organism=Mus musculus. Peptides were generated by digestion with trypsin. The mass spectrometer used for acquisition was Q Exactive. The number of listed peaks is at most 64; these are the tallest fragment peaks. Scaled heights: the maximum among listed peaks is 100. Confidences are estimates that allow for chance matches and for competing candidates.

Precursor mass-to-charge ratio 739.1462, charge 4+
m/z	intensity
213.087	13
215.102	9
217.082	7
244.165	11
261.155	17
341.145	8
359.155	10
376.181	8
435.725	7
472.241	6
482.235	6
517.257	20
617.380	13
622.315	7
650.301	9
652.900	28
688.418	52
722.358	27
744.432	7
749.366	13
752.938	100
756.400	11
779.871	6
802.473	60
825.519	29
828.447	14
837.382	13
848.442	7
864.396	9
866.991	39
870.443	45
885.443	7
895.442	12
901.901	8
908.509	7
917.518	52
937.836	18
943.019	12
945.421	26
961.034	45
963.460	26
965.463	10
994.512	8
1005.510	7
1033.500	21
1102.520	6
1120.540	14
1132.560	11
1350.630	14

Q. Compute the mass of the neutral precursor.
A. The m/z less the proton mass (1.00728), all multiplied by 4, is 2952.556 Da.

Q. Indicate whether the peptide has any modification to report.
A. Yes; acetylation on the N-terminus.

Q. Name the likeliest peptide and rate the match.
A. [+42.0106]-TSQIRQNYSTEVEAAVNRLVNLHLR
Assignment confidence: very strong, 99%

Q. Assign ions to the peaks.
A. b2-H2O+ = 213.09 | b3-H2O+ = 341.15 | b3+ = 359.16 | b7++ = 435.73 | b4+ = 472.24 | b8++ = 517.26 | y10++ = 617.38 | y11++ = 652.90 | y12++ = 688.42 | y13-NH3++ = 744.43 | y13++ = 752.94 | b6+ = 756.40 | y14++ = 802.47 | y15++ = 866.99 | b7+ = 870.44 | y16++ = 917.52 | y17++ = 961.03 | a8+ = 1005.51 | b8+ = 1033.50 | b9-H2O+ = 1102.52 | b9+ = 1120.54 | b11+ = 1350.63